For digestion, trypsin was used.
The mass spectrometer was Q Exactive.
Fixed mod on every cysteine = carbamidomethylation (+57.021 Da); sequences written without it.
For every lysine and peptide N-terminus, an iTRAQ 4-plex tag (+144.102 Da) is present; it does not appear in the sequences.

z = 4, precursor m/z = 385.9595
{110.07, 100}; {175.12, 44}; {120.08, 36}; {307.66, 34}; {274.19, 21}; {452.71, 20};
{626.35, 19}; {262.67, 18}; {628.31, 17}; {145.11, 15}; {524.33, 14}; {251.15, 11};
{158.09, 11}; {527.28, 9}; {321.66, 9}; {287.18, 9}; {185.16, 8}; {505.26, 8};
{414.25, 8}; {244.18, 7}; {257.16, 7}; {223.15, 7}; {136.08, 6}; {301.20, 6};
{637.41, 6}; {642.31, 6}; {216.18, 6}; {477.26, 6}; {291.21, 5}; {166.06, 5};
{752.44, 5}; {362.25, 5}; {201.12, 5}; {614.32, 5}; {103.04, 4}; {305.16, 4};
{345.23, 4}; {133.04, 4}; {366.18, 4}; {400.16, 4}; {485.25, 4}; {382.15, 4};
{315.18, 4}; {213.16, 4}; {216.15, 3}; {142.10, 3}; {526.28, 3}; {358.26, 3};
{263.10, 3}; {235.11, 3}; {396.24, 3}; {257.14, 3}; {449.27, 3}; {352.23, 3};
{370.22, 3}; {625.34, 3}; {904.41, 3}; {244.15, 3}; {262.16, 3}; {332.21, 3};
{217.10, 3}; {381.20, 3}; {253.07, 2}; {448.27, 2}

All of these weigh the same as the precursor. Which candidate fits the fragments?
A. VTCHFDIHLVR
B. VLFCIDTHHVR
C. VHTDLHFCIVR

Candidate A, VTCHFDIHLVR.

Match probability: 0.99
Peaks accounted for:
175.12 → y1
274.19 → y2
524.33 → y4
262.67 → y4 2+
637.41 → y5
752.44 → y6
244.18 → b1
345.23 → b2
505.26 → b3
642.31 → b4
321.66 → b4 2+
904.41 → b6
452.71 → b6 2+
158.09 → y1-NH3
257.16 → y2-NH3
216.18 → a1
477.26 → a3
614.32 → a4
185.16 → internal LV-CO
213.16 → internal LV
223.15 → internal IH-CO
235.11 → internal FD-CO
251.15 → internal IH
263.10 → internal FD
366.18 → internal DIH
400.16 → internal HFD
110.07 → imm(H)
120.08 → imm(F)
133.04 → imm(C(cam))
145.11 → whole tag